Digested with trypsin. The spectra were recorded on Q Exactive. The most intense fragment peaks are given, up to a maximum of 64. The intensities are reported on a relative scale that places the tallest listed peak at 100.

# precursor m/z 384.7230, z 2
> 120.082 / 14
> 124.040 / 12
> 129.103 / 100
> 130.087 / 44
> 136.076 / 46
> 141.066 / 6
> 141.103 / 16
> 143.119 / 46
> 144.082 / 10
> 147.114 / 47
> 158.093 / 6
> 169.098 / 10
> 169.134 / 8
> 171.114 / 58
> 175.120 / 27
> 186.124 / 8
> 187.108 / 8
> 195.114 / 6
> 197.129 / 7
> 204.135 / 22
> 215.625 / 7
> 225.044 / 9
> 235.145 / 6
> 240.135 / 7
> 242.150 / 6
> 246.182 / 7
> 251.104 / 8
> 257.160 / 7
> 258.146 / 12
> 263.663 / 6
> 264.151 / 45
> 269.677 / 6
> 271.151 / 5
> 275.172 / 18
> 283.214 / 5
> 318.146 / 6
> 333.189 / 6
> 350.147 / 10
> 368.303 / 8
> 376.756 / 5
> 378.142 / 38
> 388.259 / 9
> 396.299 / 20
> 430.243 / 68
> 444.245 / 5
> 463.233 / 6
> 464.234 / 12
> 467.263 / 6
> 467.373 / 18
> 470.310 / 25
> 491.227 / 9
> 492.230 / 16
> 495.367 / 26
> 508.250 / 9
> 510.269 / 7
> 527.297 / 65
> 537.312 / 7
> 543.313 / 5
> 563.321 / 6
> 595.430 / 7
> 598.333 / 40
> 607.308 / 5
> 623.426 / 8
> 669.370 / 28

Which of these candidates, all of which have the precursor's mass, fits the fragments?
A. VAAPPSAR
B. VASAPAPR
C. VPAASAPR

A - VAAPPSAR.

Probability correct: 99%
Peak identities: a2 = 143.119, y1-17 = 158.093, b2 = 171.114, y1 = 175.120, y4^2 = 215.625, int. AAP = 240.135, b3 = 242.150, y5^2 = 264.151, y3 = 333.189, y4 = 430.243, y5-17 = 510.269, y5 = 527.297, y6 = 598.333, y7 = 669.370